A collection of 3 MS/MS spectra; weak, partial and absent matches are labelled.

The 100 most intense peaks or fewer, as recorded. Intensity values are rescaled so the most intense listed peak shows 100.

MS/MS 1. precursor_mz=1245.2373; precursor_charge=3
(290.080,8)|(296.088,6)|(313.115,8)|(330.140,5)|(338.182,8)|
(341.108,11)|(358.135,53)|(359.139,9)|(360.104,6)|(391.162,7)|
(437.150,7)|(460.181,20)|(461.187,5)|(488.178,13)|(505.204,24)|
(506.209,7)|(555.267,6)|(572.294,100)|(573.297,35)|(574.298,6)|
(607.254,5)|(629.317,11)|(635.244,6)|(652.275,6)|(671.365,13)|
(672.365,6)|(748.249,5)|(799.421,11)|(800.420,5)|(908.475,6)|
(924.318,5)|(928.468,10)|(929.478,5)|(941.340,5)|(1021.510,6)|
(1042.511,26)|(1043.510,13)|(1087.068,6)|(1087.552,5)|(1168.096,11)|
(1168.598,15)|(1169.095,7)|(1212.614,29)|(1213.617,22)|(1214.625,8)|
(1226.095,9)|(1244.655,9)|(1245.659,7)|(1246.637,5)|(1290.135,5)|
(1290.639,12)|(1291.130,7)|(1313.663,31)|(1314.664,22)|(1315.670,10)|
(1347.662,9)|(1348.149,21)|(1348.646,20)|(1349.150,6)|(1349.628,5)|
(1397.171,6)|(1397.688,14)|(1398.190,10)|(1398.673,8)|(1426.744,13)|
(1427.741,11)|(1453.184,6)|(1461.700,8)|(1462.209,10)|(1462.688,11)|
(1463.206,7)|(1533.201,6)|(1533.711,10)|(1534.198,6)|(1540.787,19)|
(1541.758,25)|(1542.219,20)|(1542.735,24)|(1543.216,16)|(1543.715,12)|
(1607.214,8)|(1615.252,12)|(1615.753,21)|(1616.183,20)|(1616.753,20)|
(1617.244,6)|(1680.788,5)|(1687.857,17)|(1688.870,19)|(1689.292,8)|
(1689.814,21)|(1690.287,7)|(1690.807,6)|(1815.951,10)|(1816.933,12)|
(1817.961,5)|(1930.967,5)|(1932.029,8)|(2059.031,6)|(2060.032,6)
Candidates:
1. [+57.0215]-GNEFFC[+57.0215]EVDEDYIQDKFNLTGLNEQVPHYR	65%
2. GNE[+57.0215]FFC[+57.0215]EVDEDYIQDKFNLTGLNEQVPHYR	5%
3. none of these	30%
These differ only in where the modification sits.
Identified fragments (first sequence): C[+57.0215]E internal 290.080, a3 330.140, y2 338.182, b3-NH3 341.108, b3 358.135, b3 isotope 359.139, DED internal 360.104, NEF internal 391.162, FC[+57.0215]E internal 437.150, b4-NH3 488.178, b4 505.204, b4 isotope 506.209, y4-NH3 555.267, y4 572.294, y4 isotope 573.297, y4 2nd isotope 574.298, b5-NH3 635.244, b5 652.275, y5 671.365, y5 isotope 672.365, y6 799.421, y6 isotope 800.420, y15++ 908.475, b7-NH3 924.318, y7 928.468, y7 isotope 929.478, b7 941.340, y17-NH3++ 1021.510, y8 1042.511, y8 isotope 1043.510, y19++ 1168.096, y19++ isotope 1168.598, y19++ 2nd isotope 1169.095, y10 1212.614, y10 isotope 1213.617, y10 2nd isotope 1214.625, y21++ 1290.135, y21++ isotope 1290.639, y21++ 2nd isotope 1291.130, y11 1313.663, y11 isotope 1314.664, y11 2nd isotope 1315.670, y22++ 1347.662, y23++ 1397.171, y12 1426.744, y12 isotope 1427.741, y24-NH3++ 1453.184, y24++ 1461.700, y24++ isotope 1462.209, y25-NH3++ 1533.201, y25-NH3++ isotope 1533.711, y13 1540.787, y26++ 1615.252, y26++ isotope 1615.753, y14 1687.857, y14 isotope 1688.870, y15 1815.951, y16 1930.967, y17 2059.031, y17 isotope 2060.032

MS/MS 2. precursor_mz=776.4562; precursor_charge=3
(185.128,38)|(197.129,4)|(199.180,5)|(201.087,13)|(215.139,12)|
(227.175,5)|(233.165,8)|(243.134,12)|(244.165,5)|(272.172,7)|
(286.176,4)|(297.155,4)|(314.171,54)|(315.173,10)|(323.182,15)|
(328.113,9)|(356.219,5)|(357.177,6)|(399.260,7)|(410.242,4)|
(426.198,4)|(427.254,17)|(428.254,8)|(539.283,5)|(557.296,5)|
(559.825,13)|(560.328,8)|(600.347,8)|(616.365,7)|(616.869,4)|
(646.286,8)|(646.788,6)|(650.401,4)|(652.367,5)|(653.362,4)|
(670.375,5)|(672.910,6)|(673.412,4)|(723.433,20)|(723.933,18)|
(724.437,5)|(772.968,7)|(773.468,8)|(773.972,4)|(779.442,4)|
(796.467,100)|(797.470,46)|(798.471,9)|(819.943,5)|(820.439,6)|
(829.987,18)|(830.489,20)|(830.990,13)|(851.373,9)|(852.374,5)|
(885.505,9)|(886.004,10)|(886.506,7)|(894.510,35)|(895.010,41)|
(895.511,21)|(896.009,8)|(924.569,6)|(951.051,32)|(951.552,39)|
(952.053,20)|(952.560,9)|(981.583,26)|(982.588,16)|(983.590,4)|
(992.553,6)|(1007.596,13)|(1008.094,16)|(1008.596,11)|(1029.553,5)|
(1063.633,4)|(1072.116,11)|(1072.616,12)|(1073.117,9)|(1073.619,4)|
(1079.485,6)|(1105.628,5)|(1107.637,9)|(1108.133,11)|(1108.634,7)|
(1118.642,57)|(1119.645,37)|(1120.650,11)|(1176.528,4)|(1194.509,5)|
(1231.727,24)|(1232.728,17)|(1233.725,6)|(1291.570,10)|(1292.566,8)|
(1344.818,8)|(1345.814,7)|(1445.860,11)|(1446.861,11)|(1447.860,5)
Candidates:
1. IAELLENVTLIHK[+57.0215]PVSLQPR	85%
2. IAELLENVTLIH[+57.0215]KPVSLQPR	5%
These differ only in where the modification sits.
Modifications: carbamidomethylation on K13
Error: +4.1 ppm
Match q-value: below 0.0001
Identified fragments (first sequence): b2 185.128, PV internal 197.129, LL-CO internal 199.180, AE internal 201.087, TL internal 215.139, LL internal 227.175, EL internal 243.134, y2 272.172, a3 286.176, b3 314.171, b3 isotope 315.173, HK[+57.0215] internal 323.182, ELL internal 356.219, LEN internal 357.177, a4 399.260, b4 427.254, b4 isotope 428.254, y9++ 559.825, y9++ isotope 560.328, y5 600.347, y10++ 616.365, y10++ isotope 616.869, y11++ 672.910, y11++ isotope 673.412, y12++ 723.433, y12++ isotope 723.933, y12++ 2nd isotope 724.437, y13++ 772.968, y13++ isotope 773.468, y13++ 2nd isotope 773.972, y7-NH3 779.442, y7 796.467, y7 isotope 797.470, y7 2nd isotope 798.471, y14++ 829.987, y14++ isotope 830.489, y14++ 2nd isotope 830.990, y15-H2O++ 885.505, y15-H2O++ isotope 886.004, y15-H2O++ 2nd isotope 886.506, y15++ 894.510, y15++ isotope 895.010, y15++ 2nd isotope 895.511, y15++ 3rd isotope 896.009, y16++ 951.051, y16++ isotope 951.552, y16++ 2nd isotope 952.053, y16++ 3rd isotope 952.560, y8 981.583, y8 isotope 982.588, y8 2nd isotope 983.590, y17++ 1007.596, y17++ isotope 1008.094, y17++ 2nd isotope 1008.596, y18++ 1072.116, y18++ isotope 1072.616, y18++ 2nd isotope 1073.117, y18++ 3rd isotope 1073.619, y19++ 1107.637, y19++ isotope 1108.133, y19++ 2nd isotope 1108.634, y9 1118.642, y9 isotope 1119.645, y9 2nd isotope 1120.650, y10 1231.727, y10 isotope 1232.728, y10 2nd isotope 1233.725, y11 1344.818, y11 isotope 1345.814, y12 1445.860, y12 isotope 1446.861, y12 2nd isotope 1447.860

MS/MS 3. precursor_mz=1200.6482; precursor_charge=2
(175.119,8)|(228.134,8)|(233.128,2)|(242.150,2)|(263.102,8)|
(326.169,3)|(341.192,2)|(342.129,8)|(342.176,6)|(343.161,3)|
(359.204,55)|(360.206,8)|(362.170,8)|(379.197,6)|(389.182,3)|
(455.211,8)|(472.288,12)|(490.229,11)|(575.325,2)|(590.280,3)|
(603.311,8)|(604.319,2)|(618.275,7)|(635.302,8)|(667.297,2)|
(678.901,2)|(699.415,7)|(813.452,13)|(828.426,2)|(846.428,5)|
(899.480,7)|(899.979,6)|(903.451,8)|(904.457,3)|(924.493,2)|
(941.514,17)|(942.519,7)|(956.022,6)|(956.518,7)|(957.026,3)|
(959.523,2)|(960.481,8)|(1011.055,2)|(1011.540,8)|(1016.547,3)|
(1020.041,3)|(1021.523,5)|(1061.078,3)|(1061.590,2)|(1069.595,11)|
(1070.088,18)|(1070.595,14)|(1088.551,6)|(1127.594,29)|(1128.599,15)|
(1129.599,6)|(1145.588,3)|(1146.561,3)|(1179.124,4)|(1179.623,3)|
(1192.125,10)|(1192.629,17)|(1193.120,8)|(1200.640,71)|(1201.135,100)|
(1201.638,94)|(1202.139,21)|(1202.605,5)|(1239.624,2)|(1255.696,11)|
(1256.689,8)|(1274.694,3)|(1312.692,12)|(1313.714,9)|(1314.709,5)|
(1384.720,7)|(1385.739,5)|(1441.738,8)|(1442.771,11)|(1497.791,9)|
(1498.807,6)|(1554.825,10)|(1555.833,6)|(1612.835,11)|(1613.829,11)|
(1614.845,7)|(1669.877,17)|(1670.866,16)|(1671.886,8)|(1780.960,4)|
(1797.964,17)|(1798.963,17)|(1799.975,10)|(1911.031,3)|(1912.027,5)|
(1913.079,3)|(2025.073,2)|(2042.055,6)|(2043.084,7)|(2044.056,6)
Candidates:
1. FDVQLKDLEK[+57.0215]WQNNLLPSR	20%
2. FDVQLKDLE[+57.0215]KWQNNLLPSR	10%
3. FDVQLK[+57.0215]DLEKWQNNLLPSR	5%
4. none of these	65%
These differ only in where the modification sits.
Identified fragments (first sequence): y1 175.119, VQ internal 228.134, QL internal 242.150, b2 263.102, y3-H2O 341.192, y3-NH3 342.176, DVQ internal 343.161, y3 359.204, y3 isotope 360.206, b3 362.170, y4 472.288, b4 490.229, b5 603.311, b5 isotope 604.319, y6 699.415, y7 813.452, b7-H2O 828.426, b7 846.428, y14++ 899.480, y14++ isotope 899.979, y8-NH3 924.493, y8 941.514, y8 isotope 942.519, y15++ 956.022, y15++ isotope 956.518, y15++ 2nd isotope 957.026, b8 959.523, y16-H2O++ 1011.055, y16-NH3++ 1011.540, y16++ 1020.041, b16++ 1021.523, b17-H2O++ 1061.078, y17++ 1069.595, y17++ isotope 1070.088, y17++ 2nd isotope 1070.595, b9 1088.551, y9 1127.594, y9 isotope 1128.599, y9 2nd isotope 1129.599, p-NH3++ 1192.125, p-NH3++ isotope 1192.629, p++ 1200.640, p++ isotope 1201.135, p++ 2nd isotope 1201.638, p++ 3rd isotope 1202.139, y10 1312.692, y11 1441.738, y12 1554.825, y12 isotope 1555.833, y13 1669.877, y13 isotope 1670.866, y14-NH3 1780.960, y14 1797.964, y14 isotope 1798.963, y14 2nd isotope 1799.975, y15 1911.031, y15 isotope 1912.027, b16-NH3 2025.073, b16 2042.055

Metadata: organism=Homo sapiens. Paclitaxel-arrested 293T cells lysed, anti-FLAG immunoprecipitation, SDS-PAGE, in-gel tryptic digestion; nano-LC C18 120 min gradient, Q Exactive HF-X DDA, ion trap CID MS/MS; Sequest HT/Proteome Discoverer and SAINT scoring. The sample: strain: HEK293T; material: cells; treatment: paclitaxel (mitotic arrest); time: mitosis; medium: DMEM with 10% fetal bovine serum; extract: anti-FLAG immunoprecipitation, in-gel digest. Proteins were digested with trypsin. Fragmentation = HCD.